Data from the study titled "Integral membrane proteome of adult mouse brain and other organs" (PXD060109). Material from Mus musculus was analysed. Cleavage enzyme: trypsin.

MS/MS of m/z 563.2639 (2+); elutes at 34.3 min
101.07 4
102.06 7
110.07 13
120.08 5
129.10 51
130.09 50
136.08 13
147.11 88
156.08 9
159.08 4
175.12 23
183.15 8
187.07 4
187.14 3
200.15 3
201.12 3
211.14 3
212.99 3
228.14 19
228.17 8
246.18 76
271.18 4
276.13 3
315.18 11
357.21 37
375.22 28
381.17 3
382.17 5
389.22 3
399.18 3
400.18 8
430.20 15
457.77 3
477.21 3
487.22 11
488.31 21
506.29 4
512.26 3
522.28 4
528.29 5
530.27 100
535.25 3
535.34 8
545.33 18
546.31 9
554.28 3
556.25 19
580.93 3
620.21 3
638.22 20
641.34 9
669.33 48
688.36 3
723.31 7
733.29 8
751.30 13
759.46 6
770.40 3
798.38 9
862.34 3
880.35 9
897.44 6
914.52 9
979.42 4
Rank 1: RASDGC[Trioxidation]LEVK
Est. probability: 0.90
Next best: n/a
Modifications: trioxidation on C6; Chemical formula: C43H76N14O19S; Calculated monoisotopic mass: 1124.5132 Da; Bond coverage: 8 of 9; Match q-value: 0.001; Measured neutral mass: 1124.513 Da
Assigned peaks: [(147.11, "y1"), (246.18, "y2"), (375.22, "y3"), (488.31, "y4"), (228.14, "b2"), (315.18, "b3"), (430.20, "b4"), (487.22, "b5"), (638.22, "b6"), (751.30, "b7"), (880.35, "b8"), (979.42, "b9"), (129.10, "y1-H2O"), (130.09, "y1-NH3"), (228.17, "y2-H2O"), (357.21, "y3-H2O"), (620.21, "b6-H2O"), (733.29, "b7-H2O"), (862.34, "b8-H2O"), (200.15, "a2"), (723.31, "a7"), (159.08, "AS internal"), (102.06, "imm E")]